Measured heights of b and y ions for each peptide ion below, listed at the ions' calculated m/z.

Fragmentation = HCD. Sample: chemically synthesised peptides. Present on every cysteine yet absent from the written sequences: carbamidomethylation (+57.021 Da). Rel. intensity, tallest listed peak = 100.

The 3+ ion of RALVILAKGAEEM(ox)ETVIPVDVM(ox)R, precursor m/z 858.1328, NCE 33
175.12(19) (y1+)
228.15(1) (b2+)
322.15(4) (y2+)
366.69(8) (y6++)
421.22(16) (y3+)
423.23(4) (y7++)
536.25(8) (y4+)
635.32(4) (y5+)
732.37(100) (y6+)
845.45(26) (y7+)
944.52(31) (y8+)
1045.57(8) (y9+)
1174.61(9) (y10+)

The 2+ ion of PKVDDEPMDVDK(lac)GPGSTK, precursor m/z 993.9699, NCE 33
147.11(27) (y1+)
226.15(78) (b2+)
325.22(46) (b3+)
440.25(17) (b4+)
489.27(47) (y5+)
546.29(100) (y6+)
555.28(37) (b5+)
684.32(27) (b6+)
721.33(26) (b12++)
746.40(52) (y7+)
861.43(31) (y8+)
912.41(19) (b8+)
1206.57(44) (y11+)
1303.62(93) (y12+)
1662.72(27) (y15+)
1761.78(29) (y16+)

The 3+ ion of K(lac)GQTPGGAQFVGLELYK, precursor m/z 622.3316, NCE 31
147.11(100) (y1+)
258.14(16) (b2+)
292.66(2) (b5++)
310.18(20) (y2+)
321.17(25) (b6++)
333.20(12) (y5++)
349.68(17) (b7++)
385.20(65) (b8++)
386.20(14) (b3+)
411.24(3) (y7++)
423.26(28) (y3+)
449.22(2) (b9++)
484.78(6) (y8++)
487.25(21) (b4+)
522.76(2) (b10++)
552.30(12) (y4+)
584.32(5) (y10++)
612.83(18) (y11++)
641.35(12) (y12++)
665.39(16) (y5+)
689.87(10) (y13++)
698.35(51) (b7+)
722.41(80) (y6+)
769.38(25) (b8+)
821.48(56) (y7+)
897.44(25) (b9+)
968.55(24) (y8+)
1044.51(20) (b10+)
1096.60(7) (y9+)
1167.64(3) (y10+)